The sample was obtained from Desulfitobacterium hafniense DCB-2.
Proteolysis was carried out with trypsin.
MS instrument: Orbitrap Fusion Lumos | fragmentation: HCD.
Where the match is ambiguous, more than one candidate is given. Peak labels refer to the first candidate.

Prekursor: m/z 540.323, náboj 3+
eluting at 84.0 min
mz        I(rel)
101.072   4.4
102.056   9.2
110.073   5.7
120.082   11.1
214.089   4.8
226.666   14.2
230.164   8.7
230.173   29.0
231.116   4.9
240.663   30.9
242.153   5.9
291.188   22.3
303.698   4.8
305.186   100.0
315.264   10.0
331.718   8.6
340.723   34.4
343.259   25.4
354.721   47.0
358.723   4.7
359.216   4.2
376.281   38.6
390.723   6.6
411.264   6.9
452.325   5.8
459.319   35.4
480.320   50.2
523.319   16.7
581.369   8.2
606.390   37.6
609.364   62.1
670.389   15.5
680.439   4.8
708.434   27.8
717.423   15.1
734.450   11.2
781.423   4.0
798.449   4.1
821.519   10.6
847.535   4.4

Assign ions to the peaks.
101.072 immonium Q, 102.056 immonium E, 110.073 immonium H, 120.082 immonium F, 230.173 whole tag, 240.663 b2++, 242.153 internal LQ, 305.186 b3++, 315.264 a1, 343.259 b1, 354.721 b4++, 376.281 y1, 411.264 b5++, 452.325 a2, 459.319 y2-CH4SO, 480.320 b2, 523.319 y2, 581.369 a3, 606.390 y3-CH4SO, 609.364 b3, 670.389 y3, 680.439 a4, 708.434 b4, 734.450 y4-CH4SO, 781.423 y4-NH3, 798.449 y4, 821.519 b5, 847.535 y5-CH4SO

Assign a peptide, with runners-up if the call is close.
1. (tmt)-IHEVLQFM(ox)K(tmt) (confident)

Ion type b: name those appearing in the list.
b1, b2, b3, b4 and b5.

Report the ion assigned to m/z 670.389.
The peak at m/z 670.389 is the ion y3, which here means the last 3 residues (FMK), charge 1+.